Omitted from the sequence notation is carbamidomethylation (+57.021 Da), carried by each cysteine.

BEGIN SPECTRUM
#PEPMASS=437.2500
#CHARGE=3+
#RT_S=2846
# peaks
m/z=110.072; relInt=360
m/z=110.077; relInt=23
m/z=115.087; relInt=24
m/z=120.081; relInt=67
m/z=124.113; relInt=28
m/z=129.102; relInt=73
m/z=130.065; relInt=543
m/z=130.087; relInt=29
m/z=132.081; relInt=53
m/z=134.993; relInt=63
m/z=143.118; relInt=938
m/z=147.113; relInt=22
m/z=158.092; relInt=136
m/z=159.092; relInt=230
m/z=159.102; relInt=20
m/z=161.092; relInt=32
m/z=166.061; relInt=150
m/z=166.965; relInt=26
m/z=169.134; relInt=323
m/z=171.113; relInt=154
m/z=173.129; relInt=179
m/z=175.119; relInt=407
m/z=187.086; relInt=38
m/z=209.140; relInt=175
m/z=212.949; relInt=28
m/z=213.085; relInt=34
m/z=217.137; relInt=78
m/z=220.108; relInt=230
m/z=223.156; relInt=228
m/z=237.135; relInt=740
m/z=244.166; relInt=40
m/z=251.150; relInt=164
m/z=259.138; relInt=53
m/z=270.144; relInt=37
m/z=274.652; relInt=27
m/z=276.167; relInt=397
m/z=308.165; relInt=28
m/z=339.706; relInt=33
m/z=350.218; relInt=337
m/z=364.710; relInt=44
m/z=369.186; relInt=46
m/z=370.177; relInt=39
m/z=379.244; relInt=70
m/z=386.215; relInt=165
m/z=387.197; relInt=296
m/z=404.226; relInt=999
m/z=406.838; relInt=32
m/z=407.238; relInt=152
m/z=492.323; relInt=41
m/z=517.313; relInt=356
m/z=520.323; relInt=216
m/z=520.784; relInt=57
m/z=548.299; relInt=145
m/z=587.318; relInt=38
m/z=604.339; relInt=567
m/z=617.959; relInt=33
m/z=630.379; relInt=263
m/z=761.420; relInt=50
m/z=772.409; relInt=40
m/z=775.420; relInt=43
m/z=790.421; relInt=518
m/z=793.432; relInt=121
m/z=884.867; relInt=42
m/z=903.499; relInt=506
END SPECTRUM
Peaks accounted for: 175.119 = y1 +R, 276.167 = y2 +T, 404.226 = y3 +Q, 517.313 = y4 +L, 604.339 = y5 +S, 790.421 = y6 +W, 903.499 = y7 +I, 520.784 = y8(2+) +H, 171.113 = b2 +GL, 407.238 = b4 +VH, 520.323 = b5 +I, 793.432 = b7 +WS, 158.092 = y1-NH3, 259.138 = y2-NH3, 386.215 = y3-H2O, 387.197 = y3-NH3, 587.318 = y5-NH3, 772.409 = y6-H2O, 775.420 = b7-H2O, 143.118 = a2, 379.244 = a4, 209.140 = int. VH-CO, 223.156 = int. HI-CO, 237.135 = int. VH, 251.150 = int. HI, 350.218 = int. LVH, 110.072 = imm. H, 159.092 = imm. W
Interpretation: GLVHIWSLQTR
Est. probability: 99%
Alternatives: none close
Mods: none
Formula: C60H96N18O15
Precursor error: -1.6 ppm
Bonds covered: 9 of 10
Taxon: Homo sapiens
Order taken from the database: G1-L2

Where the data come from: Taxon: Homo sapiens. The data were collected using HCD fragmentation.